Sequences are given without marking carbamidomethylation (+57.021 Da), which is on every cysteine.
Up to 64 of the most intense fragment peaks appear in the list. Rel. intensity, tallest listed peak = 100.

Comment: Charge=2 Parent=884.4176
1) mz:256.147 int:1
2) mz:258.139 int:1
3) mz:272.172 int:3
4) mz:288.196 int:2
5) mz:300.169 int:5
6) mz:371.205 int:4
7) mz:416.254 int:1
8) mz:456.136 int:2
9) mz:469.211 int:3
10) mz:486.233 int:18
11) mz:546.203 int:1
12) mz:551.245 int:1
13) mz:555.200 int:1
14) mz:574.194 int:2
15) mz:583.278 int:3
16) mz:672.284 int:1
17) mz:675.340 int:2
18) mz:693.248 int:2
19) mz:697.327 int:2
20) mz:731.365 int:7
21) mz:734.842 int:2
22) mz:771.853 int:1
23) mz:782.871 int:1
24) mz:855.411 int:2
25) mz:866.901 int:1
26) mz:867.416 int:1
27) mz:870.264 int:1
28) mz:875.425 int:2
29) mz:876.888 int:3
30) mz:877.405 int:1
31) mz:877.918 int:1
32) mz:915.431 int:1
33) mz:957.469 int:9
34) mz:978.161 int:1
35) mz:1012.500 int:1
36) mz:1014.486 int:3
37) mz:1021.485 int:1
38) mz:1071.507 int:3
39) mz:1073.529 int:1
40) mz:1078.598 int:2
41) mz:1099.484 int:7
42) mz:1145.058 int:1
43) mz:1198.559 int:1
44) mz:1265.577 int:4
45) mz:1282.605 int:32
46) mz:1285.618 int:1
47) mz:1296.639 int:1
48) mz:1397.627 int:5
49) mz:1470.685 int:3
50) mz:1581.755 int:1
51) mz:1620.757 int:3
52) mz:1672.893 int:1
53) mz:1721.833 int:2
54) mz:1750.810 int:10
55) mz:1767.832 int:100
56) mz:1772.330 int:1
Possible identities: {"WLADPNGGPEGEEQIR": "99%"}
Calculated mass: 1766.8224 Da; Bonds covered: 10 of 15; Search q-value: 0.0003; From protein: Vinculin (VCL, P18206); Residues: 394-409; Species: Homo sapiens; Cleavage: one end was not made by the enzyme; Stretches of unproven order: P9-E10, G11-E13, Q14-R16
Matched peaks:
1) mz:256.147 int:1 = unassigned
2) mz:258.139 int:1 = unassigned
3) mz:272.172 int:3 = a2
4) mz:288.196 int:2 = unassigned
5) mz:300.169 int:5 = b2
6) mz:371.205 int:4 = b3
7) mz:416.254 int:1 = y3
8) mz:456.136 int:2 = unassigned
9) mz:469.211 int:3 = unassigned
10) mz:486.233 int:18 = b4
11) mz:546.203 int:1 = unassigned
12) mz:551.245 int:1 = unassigned
13) mz:555.200 int:1 = unassigned
14) mz:574.194 int:2 = unassigned
15) mz:583.278 int:3 = b5
16) mz:672.284 int:1 = unassigned
17) mz:675.340 int:2 = unassigned
18) mz:693.248 int:2 = unassigned
19) mz:697.327 int:2 = b6
20) mz:731.365 int:7 = y6
21) mz:734.842 int:2 = y14 2+
22) mz:771.853 int:1 = unassigned
23) mz:782.871 int:1 = y15-NH3 2+
24) mz:855.411 int:2 = unassigned
25) mz:866.901 int:1 = unassigned
26) mz:867.416 int:1 = unassigned
27) mz:870.264 int:1 = unassigned
28) mz:875.425 int:2 = parent-H2O 2+
29) mz:876.888 int:3 = unassigned
30) mz:877.405 int:1 = unassigned
31) mz:877.918 int:1 = unassigned
32) mz:915.431 int:1 = unassigned
33) mz:957.469 int:9 = y8
34) mz:978.161 int:1 = unassigned
35) mz:1012.500 int:1 = unassigned
36) mz:1014.486 int:3 = y9
37) mz:1021.485 int:1 = unassigned
38) mz:1071.507 int:3 = y10
39) mz:1073.529 int:1 = unassigned
40) mz:1078.598 int:2 = unassigned
41) mz:1099.484 int:7 = unassigned
42) mz:1145.058 int:1 = unassigned
43) mz:1198.559 int:1 = unassigned
44) mz:1265.577 int:4 = y12-NH3
45) mz:1282.605 int:32 = y12
46) mz:1285.618 int:1 = unassigned
47) mz:1296.639 int:1 = unassigned
48) mz:1397.627 int:5 = y13
49) mz:1470.685 int:3 = unassigned
50) mz:1581.755 int:1 = y15
51) mz:1620.757 int:3 = unassigned
52) mz:1672.893 int:1 = unassigned
53) mz:1721.833 int:2 = unassigned
54) mz:1750.810 int:10 = unassigned
55) mz:1767.832 int:100 = parent
56) mz:1772.330 int:1 = unassigned

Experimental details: Derived from Homo sapiens. Proteins were proteolysed with trypsin. The spectra were recorded on timsTOF Pro. Where isotope peaks gave a fragment's charge, it was converted to its singly charged m/z.